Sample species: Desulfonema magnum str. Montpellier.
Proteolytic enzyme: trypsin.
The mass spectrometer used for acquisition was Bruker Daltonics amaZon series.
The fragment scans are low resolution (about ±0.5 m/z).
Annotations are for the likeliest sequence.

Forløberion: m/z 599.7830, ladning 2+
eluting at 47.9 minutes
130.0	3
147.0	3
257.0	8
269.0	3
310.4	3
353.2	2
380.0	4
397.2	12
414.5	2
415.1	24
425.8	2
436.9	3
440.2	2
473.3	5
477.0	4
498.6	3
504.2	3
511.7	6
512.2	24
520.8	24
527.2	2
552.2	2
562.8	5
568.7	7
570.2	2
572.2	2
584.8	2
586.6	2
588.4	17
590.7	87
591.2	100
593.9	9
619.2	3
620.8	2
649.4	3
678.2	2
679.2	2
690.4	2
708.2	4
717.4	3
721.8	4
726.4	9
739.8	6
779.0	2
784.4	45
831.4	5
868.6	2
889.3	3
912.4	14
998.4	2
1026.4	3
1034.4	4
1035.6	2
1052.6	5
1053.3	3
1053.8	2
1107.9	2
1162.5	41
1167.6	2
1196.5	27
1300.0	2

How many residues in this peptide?
The peptide is 10 residues long.

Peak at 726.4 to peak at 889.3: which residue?
Gap: 162.9 | Match: tyrosine (Y) | Residue mass: 163.1

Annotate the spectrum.
147.0 (y1 +K); 310.4 (y2 +Y); 473.3 (y3 +Y); 588.4 (y4 +D); 784.4 (y6 +PV); 912.4 (y7 +Q); 520.8 (y8^2+ +Q); 415.1 (b4); 512.2 (b5 +P); 726.4 (b7 +VD); 889.3 (b8 +Y); 1052.6 (b9 +Y); 130.0 (y1-NH3); 570.2 (y4-H2O); 397.2 (b4-H2O); 1034.4 (b9-H2O); 591.2 (p-H2O^2+)

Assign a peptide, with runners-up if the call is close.
GTQQPVDYYK
Chance of being right: 99%

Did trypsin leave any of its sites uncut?
Zero missed sites.